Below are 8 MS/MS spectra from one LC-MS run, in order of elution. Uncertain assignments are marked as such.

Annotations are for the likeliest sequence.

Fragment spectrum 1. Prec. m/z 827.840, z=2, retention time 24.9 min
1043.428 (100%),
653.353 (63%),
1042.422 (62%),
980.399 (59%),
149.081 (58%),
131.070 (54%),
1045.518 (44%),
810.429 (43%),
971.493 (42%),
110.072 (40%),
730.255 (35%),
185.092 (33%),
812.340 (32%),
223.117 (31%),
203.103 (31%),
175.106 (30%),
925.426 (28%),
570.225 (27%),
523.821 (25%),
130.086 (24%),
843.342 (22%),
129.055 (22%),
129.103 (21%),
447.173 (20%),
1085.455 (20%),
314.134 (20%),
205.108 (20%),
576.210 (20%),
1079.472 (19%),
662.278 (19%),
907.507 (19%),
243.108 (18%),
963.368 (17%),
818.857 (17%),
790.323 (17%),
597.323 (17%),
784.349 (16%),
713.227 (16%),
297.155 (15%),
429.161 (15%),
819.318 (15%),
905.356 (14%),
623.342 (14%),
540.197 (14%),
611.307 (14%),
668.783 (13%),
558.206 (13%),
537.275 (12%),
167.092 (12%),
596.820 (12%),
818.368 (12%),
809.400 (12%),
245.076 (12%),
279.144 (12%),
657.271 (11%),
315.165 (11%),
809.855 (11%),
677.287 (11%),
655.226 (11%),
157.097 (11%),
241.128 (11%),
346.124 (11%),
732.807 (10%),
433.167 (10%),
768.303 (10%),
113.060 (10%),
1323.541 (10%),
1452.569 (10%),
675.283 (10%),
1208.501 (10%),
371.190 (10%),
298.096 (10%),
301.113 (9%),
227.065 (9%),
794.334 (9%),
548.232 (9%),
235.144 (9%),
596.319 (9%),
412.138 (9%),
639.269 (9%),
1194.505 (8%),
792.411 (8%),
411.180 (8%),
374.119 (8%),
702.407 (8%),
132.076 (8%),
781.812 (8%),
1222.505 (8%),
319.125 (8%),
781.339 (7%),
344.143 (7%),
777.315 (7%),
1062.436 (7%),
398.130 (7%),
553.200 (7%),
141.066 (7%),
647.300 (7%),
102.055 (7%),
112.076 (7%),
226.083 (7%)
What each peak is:
y(8): 980.399
Imm-H: 110.072
y(6): 730.255
b(2)-18: 185.092
b(7): 812.340
b(2): 203.103
a(2): 175.106
b(8): 925.426
y(5): 570.225
y(7): 843.342
b(4): 447.173
b(9): 1085.455
b(3)-18: 314.134
b(5): 576.210
y(9): 1079.472
y(11)(2+): 662.278
y(8)-17: 963.368
b(13)(2+): 790.323
a(7): 784.349
y(6)-17: 713.227
b(4)-18: 429.161
precursor-17(2+): 819.318
internal C[Carbamidomethyl]HNQ: 540.197
b(11)(2+): 668.783
b(5)-18: 558.206
b(6)-18: 657.271
internal TED: 346.124
b(12)(2+): 732.807
y(4): 433.167
y(13)-18(2+): 768.303
y(11): 1323.541
y(12): 1452.569
b(6): 675.283
y(10): 1208.501
y(3)-18: 301.113
b(7)-18: 794.334
internal C[Carbamidomethyl]HN: 412.138
internal HIC[Carbamidomethyl]: 411.180
internal EDE: 374.119
b(13)-17(2+): 781.812
b(10): 1222.505
y(3): 319.125
internal DEV: 344.143
y(13)(2+): 777.315
y(9)-17: 1062.436
y(5)-17: 553.200
Imm-E: 102.055
Interpretation: TTEDEVHIC[Carbamidomethyl]HNQDG (99%)
Protein's organism: Homo sapiens; Order not fixed by the main ion series: none

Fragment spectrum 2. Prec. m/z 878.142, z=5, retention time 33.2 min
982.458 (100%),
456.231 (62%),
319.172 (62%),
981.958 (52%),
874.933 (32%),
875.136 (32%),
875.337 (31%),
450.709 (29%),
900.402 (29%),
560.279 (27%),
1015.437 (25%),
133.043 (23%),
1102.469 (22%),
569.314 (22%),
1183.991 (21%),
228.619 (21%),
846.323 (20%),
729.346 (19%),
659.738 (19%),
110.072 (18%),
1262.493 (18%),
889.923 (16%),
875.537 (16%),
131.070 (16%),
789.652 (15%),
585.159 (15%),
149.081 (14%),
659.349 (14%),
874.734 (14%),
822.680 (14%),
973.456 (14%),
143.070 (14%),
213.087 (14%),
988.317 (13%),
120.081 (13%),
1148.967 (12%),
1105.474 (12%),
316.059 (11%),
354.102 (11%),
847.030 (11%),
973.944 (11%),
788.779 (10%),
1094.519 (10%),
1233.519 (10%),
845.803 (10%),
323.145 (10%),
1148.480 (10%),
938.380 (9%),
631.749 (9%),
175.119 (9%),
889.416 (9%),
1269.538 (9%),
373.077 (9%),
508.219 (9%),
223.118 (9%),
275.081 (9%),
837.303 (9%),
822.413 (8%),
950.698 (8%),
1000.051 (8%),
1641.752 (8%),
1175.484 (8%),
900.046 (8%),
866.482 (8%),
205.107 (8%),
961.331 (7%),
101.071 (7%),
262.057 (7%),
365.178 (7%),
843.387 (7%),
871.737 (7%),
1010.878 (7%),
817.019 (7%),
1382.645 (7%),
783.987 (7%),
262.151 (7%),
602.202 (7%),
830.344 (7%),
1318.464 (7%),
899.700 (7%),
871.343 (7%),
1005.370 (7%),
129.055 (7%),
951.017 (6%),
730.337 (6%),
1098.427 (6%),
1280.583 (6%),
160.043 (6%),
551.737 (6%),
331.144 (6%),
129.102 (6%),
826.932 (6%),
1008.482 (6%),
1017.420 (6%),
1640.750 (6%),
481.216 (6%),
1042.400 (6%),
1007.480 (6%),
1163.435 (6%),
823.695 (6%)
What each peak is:
y(4): 456.231
y(3): 319.172
precursor-17(5+) M+1: 874.933
precursor-17(5+) M+2: 875.136
precursor-17(5+) M+3: 875.337
y(8)(2+): 450.709
y(8): 900.402
y(9): 1015.437
Imm-C(cam): 133.043
y(10): 1102.469
y(5): 569.314
y(20)(2+): 1183.991
y(4)(2+): 228.619
y(6): 729.346
b(12)(2+): 659.738
Imm-H: 110.072
y(11): 1262.493
y(20)(3+): 789.652
b(6): 585.159
precursor-17(5+): 874.734
y(21)(3+): 822.680
internal PD: 213.087
b(9): 988.317
Imm-F: 120.081
b(3): 316.059
b(14)(2+): 788.779
y(21)(2+): 1233.519
b(15)(2+): 845.803
y(19)(2+): 1148.480
y(11)(2+): 631.749
y(1): 175.119
b(4): 373.077
y(9)(2+): 508.219
internal NC[Carbamidomethyl]: 275.081
b(25)(3+): 950.698
y(20)-17(2+): 1175.484
b(17)(2+): 961.331
Imm-Q: 101.071
y(6)(2+): 365.178
y(7): 843.387
b(18)(2+): 1010.878
y(2): 262.151
b(12): 1318.464
y(23)(3+): 899.700
y(10)(2+): 551.737
internal C[Carbamidomethyl]AV: 331.144
b(27)(3+): 1042.400
Interpretation: C[Pyro-carbamidomethyl]DGGPDC[Carbamidomethyl]KDKSDEENC[Carbamidomethyl]AVATC[Carbamidomethyl]RPDEFQC[Carbamidomethyl]SDGNC[Carbamidomethyl]IHGSR (70%); or none of these (30%)

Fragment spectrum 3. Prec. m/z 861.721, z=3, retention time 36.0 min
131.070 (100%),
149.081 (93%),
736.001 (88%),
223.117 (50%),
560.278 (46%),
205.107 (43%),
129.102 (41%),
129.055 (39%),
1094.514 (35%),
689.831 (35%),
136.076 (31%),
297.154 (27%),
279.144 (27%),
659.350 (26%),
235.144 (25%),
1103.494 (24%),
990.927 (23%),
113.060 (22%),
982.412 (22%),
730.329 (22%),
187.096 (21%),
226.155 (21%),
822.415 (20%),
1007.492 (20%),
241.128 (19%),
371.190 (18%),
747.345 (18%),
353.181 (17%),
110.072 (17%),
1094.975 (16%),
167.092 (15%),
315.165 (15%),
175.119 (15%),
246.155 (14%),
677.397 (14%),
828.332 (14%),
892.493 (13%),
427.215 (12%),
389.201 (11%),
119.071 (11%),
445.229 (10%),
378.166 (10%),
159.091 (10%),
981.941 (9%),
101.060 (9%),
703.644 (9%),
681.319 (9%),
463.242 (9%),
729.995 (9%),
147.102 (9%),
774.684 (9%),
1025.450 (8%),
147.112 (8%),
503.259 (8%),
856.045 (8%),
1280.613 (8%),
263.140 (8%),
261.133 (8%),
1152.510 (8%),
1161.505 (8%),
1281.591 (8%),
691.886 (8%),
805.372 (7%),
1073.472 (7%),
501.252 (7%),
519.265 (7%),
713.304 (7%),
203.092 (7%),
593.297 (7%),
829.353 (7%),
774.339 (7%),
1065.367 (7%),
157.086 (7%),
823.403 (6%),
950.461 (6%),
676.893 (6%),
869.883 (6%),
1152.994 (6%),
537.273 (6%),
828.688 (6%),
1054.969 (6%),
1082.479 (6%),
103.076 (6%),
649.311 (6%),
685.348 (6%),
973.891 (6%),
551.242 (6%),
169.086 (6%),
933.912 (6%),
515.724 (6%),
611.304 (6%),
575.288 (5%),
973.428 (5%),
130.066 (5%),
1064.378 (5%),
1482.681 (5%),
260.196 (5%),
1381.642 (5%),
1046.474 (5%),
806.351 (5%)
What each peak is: -
Interpretation: unidentified

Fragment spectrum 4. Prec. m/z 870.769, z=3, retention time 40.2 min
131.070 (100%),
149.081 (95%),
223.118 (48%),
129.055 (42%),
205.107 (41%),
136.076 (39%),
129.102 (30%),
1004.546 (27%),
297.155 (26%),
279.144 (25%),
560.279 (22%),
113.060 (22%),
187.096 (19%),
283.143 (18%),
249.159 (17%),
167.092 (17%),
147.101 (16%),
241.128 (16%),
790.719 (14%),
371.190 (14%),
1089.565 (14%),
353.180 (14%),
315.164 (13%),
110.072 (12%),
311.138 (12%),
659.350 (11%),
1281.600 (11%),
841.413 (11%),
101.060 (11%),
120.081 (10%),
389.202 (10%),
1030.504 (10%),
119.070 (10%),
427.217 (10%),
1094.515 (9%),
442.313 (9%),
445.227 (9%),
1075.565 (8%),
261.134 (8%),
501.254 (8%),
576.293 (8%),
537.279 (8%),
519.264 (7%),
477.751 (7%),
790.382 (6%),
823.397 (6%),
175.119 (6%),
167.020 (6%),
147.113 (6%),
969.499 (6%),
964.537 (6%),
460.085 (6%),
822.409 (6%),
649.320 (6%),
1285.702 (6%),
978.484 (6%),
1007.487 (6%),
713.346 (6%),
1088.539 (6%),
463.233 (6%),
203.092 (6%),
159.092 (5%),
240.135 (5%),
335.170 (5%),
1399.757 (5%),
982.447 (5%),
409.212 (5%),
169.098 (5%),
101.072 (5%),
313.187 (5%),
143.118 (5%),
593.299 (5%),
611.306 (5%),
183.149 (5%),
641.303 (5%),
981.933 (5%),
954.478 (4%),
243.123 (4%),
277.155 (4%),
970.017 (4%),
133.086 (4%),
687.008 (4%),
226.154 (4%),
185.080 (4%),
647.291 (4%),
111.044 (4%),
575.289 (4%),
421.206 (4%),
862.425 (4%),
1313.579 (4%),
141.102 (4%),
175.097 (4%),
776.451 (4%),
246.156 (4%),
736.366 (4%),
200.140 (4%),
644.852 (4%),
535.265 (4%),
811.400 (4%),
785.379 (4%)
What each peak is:
Imm-Y: 136.076
y(21)(3+) M+1: 790.719
Imm-H: 110.072
y(12): 1281.600
y(8): 841.413
Imm-F: 120.081
y(5): 576.293
y(9)(2+): 477.751
y(21)(3+): 790.382
y(15)(2+): 823.397
y(1): 175.119
y(6): 713.346
Imm-Q: 101.072
y(12)(2+): 641.303
y(8)(2+): 421.206
y(10)(2+): 535.265
Interpretation: LKYFLQATHVQPDDIGAHMNVGR (40%); or none of these (60%)

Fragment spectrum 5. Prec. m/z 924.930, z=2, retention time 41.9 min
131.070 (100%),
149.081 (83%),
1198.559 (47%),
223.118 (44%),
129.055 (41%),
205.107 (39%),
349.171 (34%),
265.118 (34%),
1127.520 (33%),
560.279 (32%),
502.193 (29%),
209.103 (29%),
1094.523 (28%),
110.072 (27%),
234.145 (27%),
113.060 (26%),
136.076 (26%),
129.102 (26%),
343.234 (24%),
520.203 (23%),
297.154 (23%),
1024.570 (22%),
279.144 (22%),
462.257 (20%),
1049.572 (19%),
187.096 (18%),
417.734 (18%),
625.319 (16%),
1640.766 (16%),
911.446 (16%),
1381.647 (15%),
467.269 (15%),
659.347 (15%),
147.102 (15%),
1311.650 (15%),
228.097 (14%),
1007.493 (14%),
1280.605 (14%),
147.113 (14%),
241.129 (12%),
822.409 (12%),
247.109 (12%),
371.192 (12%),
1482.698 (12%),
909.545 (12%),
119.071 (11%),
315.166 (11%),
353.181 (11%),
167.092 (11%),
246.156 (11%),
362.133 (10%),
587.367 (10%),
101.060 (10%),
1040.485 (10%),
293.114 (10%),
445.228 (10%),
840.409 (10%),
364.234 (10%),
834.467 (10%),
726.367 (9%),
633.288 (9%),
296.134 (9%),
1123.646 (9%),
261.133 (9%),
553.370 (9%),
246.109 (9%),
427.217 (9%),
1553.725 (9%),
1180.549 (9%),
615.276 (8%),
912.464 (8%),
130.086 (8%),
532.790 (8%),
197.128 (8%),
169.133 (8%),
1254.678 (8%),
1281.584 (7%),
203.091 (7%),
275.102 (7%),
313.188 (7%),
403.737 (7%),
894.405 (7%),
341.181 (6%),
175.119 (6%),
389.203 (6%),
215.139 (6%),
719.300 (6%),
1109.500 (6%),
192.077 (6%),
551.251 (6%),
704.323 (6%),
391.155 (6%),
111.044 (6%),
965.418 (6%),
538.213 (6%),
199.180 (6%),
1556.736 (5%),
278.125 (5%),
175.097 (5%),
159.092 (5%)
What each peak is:
y(11): 1198.559
y(3): 349.171
a(2): 265.118
y(10): 1127.520
y(2): 234.145
Imm-Y: 136.076
y(1)-18: 129.102
b(5)-18: 520.203
y(4): 462.257
y(5): 625.319
y(8): 911.446
y(12): 1311.650
internal SGT-18: 228.097
y(1): 147.113
b(3)-18: 362.133
y(9): 1040.485
b(2): 293.114
y(4)-17: 445.228
y(7): 840.409
y(6): 726.367
b(6)-18: 633.288
internal SGT: 246.109
y(11)-18: 1180.549
y(1)-17: 130.086
b(2)-18: 275.102
y(10)-18: 1109.500
b(7)-18: 704.323
b(5): 538.213
y(15): 1556.736
Interpretation: EYSGTIASEANTYLN[Deamidated]SK (99%)
Protein's organism: Homo sapiens; Order not fixed by the main ion series: E1-Y2, S3-T5

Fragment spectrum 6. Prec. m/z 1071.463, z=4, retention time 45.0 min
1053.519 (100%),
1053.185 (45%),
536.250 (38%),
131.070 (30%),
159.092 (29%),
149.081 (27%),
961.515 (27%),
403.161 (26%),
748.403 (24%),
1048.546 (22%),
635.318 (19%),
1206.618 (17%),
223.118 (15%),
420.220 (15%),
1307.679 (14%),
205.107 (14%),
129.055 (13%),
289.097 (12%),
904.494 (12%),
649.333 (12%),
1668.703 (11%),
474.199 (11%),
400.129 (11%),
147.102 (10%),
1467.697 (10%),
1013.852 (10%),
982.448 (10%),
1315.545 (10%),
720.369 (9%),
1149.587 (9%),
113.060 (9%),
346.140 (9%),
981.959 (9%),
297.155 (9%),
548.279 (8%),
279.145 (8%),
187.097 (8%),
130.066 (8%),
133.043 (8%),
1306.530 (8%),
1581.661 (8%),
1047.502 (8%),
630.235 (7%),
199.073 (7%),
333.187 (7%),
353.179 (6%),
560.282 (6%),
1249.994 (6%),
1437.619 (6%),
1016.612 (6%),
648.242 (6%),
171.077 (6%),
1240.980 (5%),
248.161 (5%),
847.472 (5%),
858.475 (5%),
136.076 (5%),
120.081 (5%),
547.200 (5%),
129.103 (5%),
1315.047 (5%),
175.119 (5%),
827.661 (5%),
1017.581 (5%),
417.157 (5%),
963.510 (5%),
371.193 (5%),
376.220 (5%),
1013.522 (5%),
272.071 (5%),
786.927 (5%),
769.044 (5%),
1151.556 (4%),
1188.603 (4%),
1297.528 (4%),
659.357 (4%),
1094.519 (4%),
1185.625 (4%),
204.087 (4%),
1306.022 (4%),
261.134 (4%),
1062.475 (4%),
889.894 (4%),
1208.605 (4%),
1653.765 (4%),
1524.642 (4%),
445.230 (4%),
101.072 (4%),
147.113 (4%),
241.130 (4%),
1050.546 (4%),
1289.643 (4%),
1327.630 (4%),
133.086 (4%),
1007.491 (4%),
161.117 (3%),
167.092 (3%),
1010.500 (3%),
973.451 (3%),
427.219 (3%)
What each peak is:
y(4): 536.250
Imm-W: 159.092
y(9): 961.515
y(6): 748.403
y(10): 1048.546
y(5): 635.318
y(12): 1206.618
b(2): 289.097
y(8): 904.494
b(3)-17: 400.129
y(14): 1467.697
b(23)(2+) M+1: 1315.545
y(11): 1149.587
Imm-C(cam): 133.043
b(23)-17(2+): 1306.530
b(22)-17(2+): 1249.994
b(5)-17: 648.242
y(2): 248.161
y(7): 847.472
Imm-F: 120.081
b(4)-17: 547.200
y(1)-18: 129.103
b(23)(2+): 1315.047
b(3): 417.157
y(3): 376.220
b(2)-17: 272.071
y(12)-18: 1188.603
y(15): 1653.765
a(1): 101.072
y(1): 147.113
y(13)-18: 1289.643
Interpretation: QC[Carbamidomethyl]QFTFGEDSKHC[Carbamidomethyl]PDAASTC[Carbamidomethyl]STLWC[Carbamidomethyl]TGTSGGVLVC[Carbamidomethyl]QTK as its M+1 isotope (90%)
Protein's organism: Homo sapiens; Order not fixed by the main ion series: Q1-C2, F4-L23, C25-T26

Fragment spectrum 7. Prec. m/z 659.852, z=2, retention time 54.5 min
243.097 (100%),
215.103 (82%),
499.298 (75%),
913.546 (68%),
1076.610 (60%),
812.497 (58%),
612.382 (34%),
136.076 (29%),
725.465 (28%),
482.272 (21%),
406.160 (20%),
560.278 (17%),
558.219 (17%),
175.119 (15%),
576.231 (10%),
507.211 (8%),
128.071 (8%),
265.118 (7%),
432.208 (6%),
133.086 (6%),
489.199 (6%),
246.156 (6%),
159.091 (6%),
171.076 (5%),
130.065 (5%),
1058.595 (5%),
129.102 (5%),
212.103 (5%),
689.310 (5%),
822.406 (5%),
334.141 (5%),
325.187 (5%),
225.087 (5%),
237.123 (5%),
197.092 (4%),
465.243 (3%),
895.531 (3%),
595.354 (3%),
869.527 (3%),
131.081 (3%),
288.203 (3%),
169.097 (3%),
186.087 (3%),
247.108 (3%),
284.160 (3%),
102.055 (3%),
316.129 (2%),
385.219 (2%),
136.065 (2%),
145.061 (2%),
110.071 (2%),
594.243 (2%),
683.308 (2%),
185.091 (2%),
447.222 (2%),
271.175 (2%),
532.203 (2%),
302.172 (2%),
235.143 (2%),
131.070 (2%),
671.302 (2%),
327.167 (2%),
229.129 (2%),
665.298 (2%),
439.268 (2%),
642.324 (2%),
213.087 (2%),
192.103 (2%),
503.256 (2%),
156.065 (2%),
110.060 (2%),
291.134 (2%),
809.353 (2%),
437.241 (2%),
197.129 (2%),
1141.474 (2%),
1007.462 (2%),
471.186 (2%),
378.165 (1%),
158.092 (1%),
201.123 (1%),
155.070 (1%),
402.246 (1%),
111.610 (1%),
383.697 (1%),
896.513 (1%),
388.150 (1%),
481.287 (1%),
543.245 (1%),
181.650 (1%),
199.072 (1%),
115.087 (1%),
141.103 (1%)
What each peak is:
b(2): 243.097
a(2): 215.103
y(4): 499.298
y(8): 913.546
y(9): 1076.610
y(7): 812.497
y(5): 612.382
Imm-Y: 136.076
y(6): 725.465
y(4)-17: 482.272
b(3): 406.160
y(1): 175.119
b(5)-18: 576.231
b(4): 507.211
internal YT: 265.118
b(4)-18: 489.199
y(9)-18: 1058.595
internal PN: 212.103
b(6)-18: 689.310
internal IPN: 325.187
b(2)-18: 225.087
internal YT-28: 237.123
y(8)-18: 895.531
y(5)-17: 595.354
y(2): 288.203
internal YT-18: 247.108
internal TSL-18: 284.160
Imm-E: 102.055
y(3)-17: 385.219
b(5): 594.243
y(2)-17: 271.175
internal TSL: 302.172
a(3): 378.165
y(1)-17: 158.092
internal SL: 201.123
y(3): 402.246
y(8)-17: 896.513
b(3)-18: 388.150
y(4)-18: 481.287
Interpretation: [Delta:H(2)C(2)]-SEYTSLIPNLR (85%); or none of these (15%)
Protein's organism: Homo sapiens; Order not fixed by the main ion series: S1-E2

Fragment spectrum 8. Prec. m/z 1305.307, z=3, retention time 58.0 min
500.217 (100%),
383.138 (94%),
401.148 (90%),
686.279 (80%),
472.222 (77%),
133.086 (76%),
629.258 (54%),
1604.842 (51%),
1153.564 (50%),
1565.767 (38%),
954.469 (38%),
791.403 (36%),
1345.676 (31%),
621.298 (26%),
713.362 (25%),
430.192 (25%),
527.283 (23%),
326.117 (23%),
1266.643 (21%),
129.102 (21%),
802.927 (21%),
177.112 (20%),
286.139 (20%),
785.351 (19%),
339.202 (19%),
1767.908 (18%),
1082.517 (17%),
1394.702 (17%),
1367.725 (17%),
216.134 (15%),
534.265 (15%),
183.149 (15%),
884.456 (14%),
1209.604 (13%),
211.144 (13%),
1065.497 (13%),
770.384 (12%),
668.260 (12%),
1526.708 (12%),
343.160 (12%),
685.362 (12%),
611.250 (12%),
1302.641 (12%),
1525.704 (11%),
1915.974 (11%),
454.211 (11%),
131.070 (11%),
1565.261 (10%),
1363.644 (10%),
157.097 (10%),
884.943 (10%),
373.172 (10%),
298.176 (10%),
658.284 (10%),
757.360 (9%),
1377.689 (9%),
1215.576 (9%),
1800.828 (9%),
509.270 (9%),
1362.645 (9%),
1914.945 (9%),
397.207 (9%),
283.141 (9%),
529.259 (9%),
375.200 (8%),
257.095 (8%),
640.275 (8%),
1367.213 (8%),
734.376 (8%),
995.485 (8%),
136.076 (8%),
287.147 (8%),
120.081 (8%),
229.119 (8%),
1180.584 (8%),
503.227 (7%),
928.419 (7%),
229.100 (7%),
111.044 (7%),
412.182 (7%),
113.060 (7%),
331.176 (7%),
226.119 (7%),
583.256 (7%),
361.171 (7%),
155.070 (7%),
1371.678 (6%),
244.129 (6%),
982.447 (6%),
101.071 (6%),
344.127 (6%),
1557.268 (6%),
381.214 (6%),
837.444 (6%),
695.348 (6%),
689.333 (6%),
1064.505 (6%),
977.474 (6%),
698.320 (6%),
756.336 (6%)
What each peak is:
b(5): 500.217
b(4)-18: 383.138
b(4): 401.148
b(7): 686.279
a(5): 472.222
b(6): 629.258
y(14): 1604.842
y(10): 1153.564
y(8): 954.469
y(7): 791.403
y(5): 621.298
internal PLSTQW: 713.362
internal PLSTQ: 527.283
b(3)-18: 326.117
y(11): 1266.643
y(1)-18: 129.102
y(14)(2+): 802.927
internal GVE: 286.139
b(8): 785.351
internal PIQ: 339.202
y(15): 1767.908
b(11): 1082.517
y(12): 1394.702
y(2)-18: 216.134
y(4): 534.265
internal PL-28: 183.149
y(15)(2+): 884.456
internal PL: 211.144
y(9)-17: 1065.497
internal GVEG: 343.160
b(6)-18: 611.250
y(27)(2+): 1565.261
internal GV: 157.097
internal SGVE: 373.172
internal PLS: 298.176
a(7): 658.284
y(12)-17: 1377.689
y(3): 397.207
internal GPQ: 283.141
b(2): 257.095
y(6): 734.376
b(10): 995.485
Imm-Y: 136.076
Imm-F: 120.081
internal VE: 229.119
y(20)(2+): 1180.584
internal STQW: 503.227
a(2): 229.100
internal PQ: 226.119
internal SGV: 244.129
Imm-Q: 101.071
b(3): 344.127
b(11)-18: 1064.505
b(10)-18: 977.474
internal PQGYFY: 756.336
Interpretation: C[Pyro-carbamidomethyl]ISGVEGVPLSTQWGPQGYFYPIQIAQYGLSHYSK (75%); or none of these (25%)

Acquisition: The sample comes from Homo sapiens. Streptavidin bead pull-down of biotinylated proteins, on-bead DTT reduction, chloroacetamide alkylation, trypsin digestion, C18 desalting; nano-LC on 50 cm PepMap C18, 180 min gradient, Q Exactive HF data-dependent MS/MS. Sample details: material: cultured cells incubated with human plasma; treatment: human plasma and biotin (TurboID proximity labeling); extract: streptavidin pull-down of biotinylated proteins. Protease used: trypsin. Fragmented using HCD.